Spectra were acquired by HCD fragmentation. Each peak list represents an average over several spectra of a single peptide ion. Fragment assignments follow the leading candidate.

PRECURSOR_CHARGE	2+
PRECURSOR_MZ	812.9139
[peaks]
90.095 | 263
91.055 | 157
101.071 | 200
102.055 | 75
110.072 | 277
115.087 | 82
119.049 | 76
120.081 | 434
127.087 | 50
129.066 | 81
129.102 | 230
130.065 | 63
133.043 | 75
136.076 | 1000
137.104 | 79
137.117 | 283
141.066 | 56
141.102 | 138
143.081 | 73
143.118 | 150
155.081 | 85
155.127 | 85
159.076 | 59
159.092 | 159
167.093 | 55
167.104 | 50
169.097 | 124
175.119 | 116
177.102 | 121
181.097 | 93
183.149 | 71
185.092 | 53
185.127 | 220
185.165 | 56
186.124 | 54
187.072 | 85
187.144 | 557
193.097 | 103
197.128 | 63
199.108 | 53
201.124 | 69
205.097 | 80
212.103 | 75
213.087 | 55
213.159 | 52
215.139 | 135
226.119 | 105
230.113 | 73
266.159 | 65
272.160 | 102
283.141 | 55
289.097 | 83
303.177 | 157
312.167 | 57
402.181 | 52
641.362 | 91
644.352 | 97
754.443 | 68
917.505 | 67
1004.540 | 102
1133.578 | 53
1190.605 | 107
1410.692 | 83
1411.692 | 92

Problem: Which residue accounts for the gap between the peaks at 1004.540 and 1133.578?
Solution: Subtraction gives 129.038, which matches the residue mass of glutamate (E) (129.043).

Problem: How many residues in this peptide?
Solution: 15 residues long.

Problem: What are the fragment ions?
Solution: y1 at 185.127; y6 at 641.362; y7 at 754.443; y8 at 917.505; y9 at 1004.540; y10 at 1133.578; y11 at 1190.605; y13 at 1410.692; b2 at 215.139; b3 at 272.160; b2-H2O at 197.128; a2 at 187.144; internal ATG-H2O at 212.103; internal ATG at 230.113; imm(E) at 102.055; imm(Y) at 136.076; y13 isotope at 1411.692

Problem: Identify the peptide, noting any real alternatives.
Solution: TIGYGESYINATGLR(+10), 99%

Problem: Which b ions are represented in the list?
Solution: b2 and b3.

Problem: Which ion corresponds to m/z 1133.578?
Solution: The peak at m/z 1133.578 is y10: the last 10 residues (ESYINATGLR), charge 1+.

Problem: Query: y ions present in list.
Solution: y1, y6, y7, y8, y9, y10, y11 and y13.